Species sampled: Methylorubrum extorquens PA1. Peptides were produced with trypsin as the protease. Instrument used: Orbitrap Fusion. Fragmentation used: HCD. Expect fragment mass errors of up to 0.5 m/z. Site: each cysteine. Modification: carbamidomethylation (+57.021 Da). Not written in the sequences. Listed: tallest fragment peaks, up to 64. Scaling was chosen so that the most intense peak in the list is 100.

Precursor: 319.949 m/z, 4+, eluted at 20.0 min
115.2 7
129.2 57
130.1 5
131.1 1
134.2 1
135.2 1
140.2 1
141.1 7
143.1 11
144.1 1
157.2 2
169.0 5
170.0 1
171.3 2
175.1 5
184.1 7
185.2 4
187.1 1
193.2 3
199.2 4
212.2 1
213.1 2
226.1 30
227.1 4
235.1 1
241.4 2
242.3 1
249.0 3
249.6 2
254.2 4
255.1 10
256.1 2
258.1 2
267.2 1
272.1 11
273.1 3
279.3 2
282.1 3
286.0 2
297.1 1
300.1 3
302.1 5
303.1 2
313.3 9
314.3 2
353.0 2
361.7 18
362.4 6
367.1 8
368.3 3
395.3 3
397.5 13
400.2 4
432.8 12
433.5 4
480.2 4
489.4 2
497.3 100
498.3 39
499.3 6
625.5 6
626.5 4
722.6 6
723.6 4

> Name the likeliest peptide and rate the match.
* EGLIAAPKPKPR: 99%

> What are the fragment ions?
175.1 [y1]; 272.1 [y2]; 400.2 [y3]; 497.3 [y4]; 625.5 [y5]; 313.3 [y5++]; 722.6 [y6]; 361.7 [y6++]; 397.5 [y7++]; 432.8 [y8++]; 300.1 [b3]; 254.2 [y2-H2O]; 255.1 [y2-NH3]; 282.1 [b3-H2O]; 395.3 [b4-H2O]; 498.3 [y4 iso1]

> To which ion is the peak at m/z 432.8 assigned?
The peak at m/z 432.8 is the ion y8++, which here means the last 8 residues (AAPKPKPR), charge 2+.

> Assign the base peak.
The signal at m/z 497.3 corresponds to y4, namely the last 4 residues (PKPR), charge 1+.

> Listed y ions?
y1, y2, y3, y4, y5, y6, y7 and y8.

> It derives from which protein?
Small ribosomal subunit protein bS21 (rpsU, A0A2N9ALY4), residues 68 to 79 (other genes whose proteins hold it: 1).